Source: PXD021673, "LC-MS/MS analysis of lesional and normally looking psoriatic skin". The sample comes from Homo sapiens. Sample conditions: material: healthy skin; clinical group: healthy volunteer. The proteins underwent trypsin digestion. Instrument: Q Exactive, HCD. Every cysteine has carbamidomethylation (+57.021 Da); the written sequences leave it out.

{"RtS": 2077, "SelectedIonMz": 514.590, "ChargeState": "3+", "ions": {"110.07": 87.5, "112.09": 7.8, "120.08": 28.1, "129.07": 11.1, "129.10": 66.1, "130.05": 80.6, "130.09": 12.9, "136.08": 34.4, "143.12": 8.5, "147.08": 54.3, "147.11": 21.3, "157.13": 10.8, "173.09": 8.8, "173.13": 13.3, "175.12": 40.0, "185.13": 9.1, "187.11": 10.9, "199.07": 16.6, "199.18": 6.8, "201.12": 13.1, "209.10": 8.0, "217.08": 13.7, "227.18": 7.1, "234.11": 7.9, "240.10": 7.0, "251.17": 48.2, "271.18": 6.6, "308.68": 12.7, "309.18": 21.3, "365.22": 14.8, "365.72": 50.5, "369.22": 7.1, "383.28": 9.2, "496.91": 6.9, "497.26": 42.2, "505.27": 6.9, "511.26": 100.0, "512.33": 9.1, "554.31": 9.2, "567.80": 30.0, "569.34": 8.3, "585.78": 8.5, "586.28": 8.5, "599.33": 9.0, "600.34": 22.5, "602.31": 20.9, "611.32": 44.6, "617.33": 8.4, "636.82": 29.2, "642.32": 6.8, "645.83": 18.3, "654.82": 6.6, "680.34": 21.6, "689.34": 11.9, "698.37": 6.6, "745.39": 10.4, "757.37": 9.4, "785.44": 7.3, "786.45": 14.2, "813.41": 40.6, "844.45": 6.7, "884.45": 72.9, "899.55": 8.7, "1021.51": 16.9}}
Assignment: RLLEGEDAHLSSSQ (high, 99%)
PTMs: none
Formula: C63H104N20O25
Calculated monoisotopic mass: 1540.7481 Da
Matched intensity: 50%
Cleavages seen: 9 of 13
Specificity: one end was not made by the enzyme
Identified fragments:
110.07  imm H
112.09  imm R-NH3
129.07  y1-H2O
130.05  y1-NH3
147.08  y1
173.13  internal LS-CO
199.18  internal LL-CO
201.12  internal LS
209.10  internal AH
217.08  y2-NH3
227.18  internal LL
234.11  y2
383.28  b3
511.26  b9++
567.80  b10++
569.34  b5
602.31  b11-H2O++
611.32  b11++
645.83  b12-H2O++
654.82  b12++
689.34  b13-H2O++
813.41  b7
884.45  b8
1021.51  b9